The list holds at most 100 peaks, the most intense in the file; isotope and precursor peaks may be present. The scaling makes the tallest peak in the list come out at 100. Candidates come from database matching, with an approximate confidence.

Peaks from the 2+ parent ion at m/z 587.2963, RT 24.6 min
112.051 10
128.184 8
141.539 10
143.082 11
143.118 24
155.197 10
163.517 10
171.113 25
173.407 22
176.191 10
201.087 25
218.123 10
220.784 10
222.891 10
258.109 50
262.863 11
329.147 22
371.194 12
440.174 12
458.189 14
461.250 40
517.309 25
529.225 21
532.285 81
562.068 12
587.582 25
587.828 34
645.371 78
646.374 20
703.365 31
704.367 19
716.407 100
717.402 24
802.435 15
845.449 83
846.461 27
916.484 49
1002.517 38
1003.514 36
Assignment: ADAAEALASAQR
Assignment confidence: 99%
Molecular formula: C47H80N16O19
Theoretical neutral mass: 1172.5786 Da
Error: -0.4 ppm
Intensity explained: 56%
Backbone bonds with an ion: 6 of 11
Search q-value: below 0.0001
Source protein: biotin carboxylase (accA1, A0A0D8FYI1)
Organism: Ferrimicrobium acidiphilum
Order taken from the database: A1-A3, S9-R12
Fragment matches: 461.250 [y4], 532.285 [y5], 645.371 [y6], 716.407 [y7], 845.449 [y8], 916.484 [y9], 258.109 [b3], 329.147 [b4], 458.189 [b5], 529.225 [b6], 440.174 [b5-H2O], 143.082 [int. AA], 201.087 [int. AE], 646.374 [y6 13C]

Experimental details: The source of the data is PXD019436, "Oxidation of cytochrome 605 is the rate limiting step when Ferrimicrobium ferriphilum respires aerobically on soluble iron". The sample under study is from Ferrimicrobium acidiphilum DSM 19497. Experimental condition: strain: DSM 19497; material: cells. Proteins were cut into peptides with trypsin. Instrument used: Orbitrap Fusion. Fragmentation used: HCD.